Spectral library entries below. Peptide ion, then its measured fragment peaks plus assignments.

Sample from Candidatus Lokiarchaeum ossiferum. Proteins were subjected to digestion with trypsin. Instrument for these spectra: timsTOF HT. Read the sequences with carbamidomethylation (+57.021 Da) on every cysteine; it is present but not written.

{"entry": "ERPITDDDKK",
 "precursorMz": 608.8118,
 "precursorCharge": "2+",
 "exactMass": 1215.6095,
 "mzs": [257.197,275.207,390.245,410.109,426.184,434.666,435.664,485.255,496.281,497.256,505.193,505.245,505.259,510.695,523.717,526.680,535.784,543.218,544.185,544.292,544.763,546.288,546.705,562.181,564.219,565.257,590.724,590.803,594.247,599.796,599.812,600.308,600.802,623.375,827.388,845.393,942.411,942.439,1052.484,1070.515],
 "intensities": [0.107,0.182,0.106,0.089,0.094,0.079,0.107,0.080,0.080,0.088,0.096,0.158,0.133,0.105,0.088,0.082,0.090,0.091,0.078,0.128,0.255,0.078,0.077,0.102,0.082,0.080,0.098,0.105,0.138,0.170,0.409,0.597,0.213,0.106,0.288,0.090,1.000,0.137,0.082,0.260],
 "label": ["y2-18","y2","","","","","","","b4","","","","y4","","","","y9-17^2","","","y9^2","","","","","","","","","","","p-18^2","p-17^2","","","b7","","b8","","b9-18","b9"]}
Reliability: 98%

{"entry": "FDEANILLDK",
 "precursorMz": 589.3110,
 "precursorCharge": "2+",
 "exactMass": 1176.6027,
 "mzs": [218.072,262.137,263.098,264.105,375.218,375.225,379.165,383.202,392.144,392.156,393.175,395.222,417.176,463.183,481.227,483.788,488.307,507.273,525.333,531.311,532.328,548.191,559.232,592.314,601.397,605.309,646.303,673.280,674.279,715.417,715.434,741.342,759.399,769.397,786.472,884.443,900.430,915.514,916.531,1030.540],
 "intensities": [0.055,0.097,0.238,0.102,0.070,0.062,0.046,0.039,0.121,0.048,0.046,0.042,0.065,0.062,0.049,0.046,0.116,0.042,0.040,0.043,0.040,0.041,0.048,0.040,0.162,0.048,0.047,0.043,0.059,0.053,0.277,0.055,0.081,0.044,0.564,0.041,0.044,1.000,0.113,0.731],
 "label": ["","y2","","","","y3","","","b3","","","","","b4","","","y4","","","","","","","","y5","","","b6-17","","","y6","","","","y7","","","y8","","y9"]}
Reliability: 99%

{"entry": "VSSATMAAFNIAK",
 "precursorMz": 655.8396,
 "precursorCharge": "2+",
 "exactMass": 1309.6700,
 "mzs": [327.165,331.228,333.151,347.154,361.693,403.187,416.131,462.227,476.714,515.804,524.774,542.819,553.787,554.284,566.812,588.304,592.338,597.298,603.247,622.248,627.287,638.289,638.308,646.839,651.286,663.385,688.350,732.339,734.417,734.431,748.375,776.402,865.463,867.464,962.451,966.509,967.509,1037.550,1124.582,1125.585],
 "intensities": [0.221,0.192,0.168,0.169,0.141,0.165,0.172,0.192,0.155,0.150,0.252,0.175,0.135,0.396,0.164,0.176,0.152,0.285,0.148,0.150,0.160,0.147,0.194,1.000,0.158,0.388,0.147,0.139,0.790,0.152,0.145,0.165,0.344,0.205,0.151,0.490,0.927,0.184,0.180,0.475],
 "label": ["b4-18","","","SSAT internal","","","","","","","","","y11-18^2","y11-17^2","","","","y12-18^2","","","","","","p-18^2","","y6","","","y7","","","","y8","","b10-18","y9","","y10","y11",""]}
Reliability: 99%

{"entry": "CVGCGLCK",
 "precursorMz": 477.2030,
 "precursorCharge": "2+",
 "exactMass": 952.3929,
 "mzs": [215.080,232.108,238.111,260.100,272.113,289.126,290.111,307.127,307.142,308.134,342.155,345.103,414.710,415.196,420.225,421.234,426.142,435.120,460.227,468.197,469.214,487.228,516.169,516.178,520.202,534.182,619.268,620.276,637.278,638.293,648.257,694.271,694.302,694.325,695.280,696.298,696.323,729.245,793.354,793.371],
 "intensities": [0.061,0.299,0.028,0.025,0.021,0.034,0.052,0.028,0.149,0.036,0.028,0.026,0.031,0.022,0.027,0.023,0.024,0.040,0.023,0.042,0.021,0.022,0.029,0.028,0.045,0.022,0.032,0.054,0.115,0.028,0.032,0.024,1.000,0.021,0.060,0.119,0.021,0.023,0.028,0.117],
 "label": ["","a2","","","","","","","y2","","","","","","y3","","","","y4-17","p-18^2","","","b5-18","","","b5","","","y5","","","","y6","","","","","","","y7"]}
Reliability: 99%

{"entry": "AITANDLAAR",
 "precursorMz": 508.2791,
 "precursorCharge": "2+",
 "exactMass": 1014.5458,
 "mzs": [258.136,282.134,284.199,296.151,314.101,403.246,407.213,430.276,435.267,460.181,464.254,464.262,465.255,465.703,467.304,482.294,485.264,495.286,499.257,499.273,499.292,545.298,555.283,639.304,642.835,659.332,659.348,673.373,673.386,710.386,713.365,730.383,741.354,771.400,773.379,814.409,831.408,831.432,886.471,888.462],
 "intensities": [0.047,0.043,0.037,0.041,0.046,0.037,0.043,0.077,0.039,0.040,0.043,0.038,0.044,0.057,0.050,0.036,0.043,0.046,0.053,0.216,0.055,0.174,0.037,0.037,0.037,0.076,0.546,0.040,0.037,0.038,0.067,0.342,0.037,0.044,0.100,0.054,0.047,1.000,0.082,0.039],
 "label": ["","","","","","","y8-18^2","y4","","","y9-17^2","","","","","","","","","p-18^2","","y5","","","","","y6","","","","y7-17","y7","","","","y8-17","","y8","",""]}
Reliability: 99%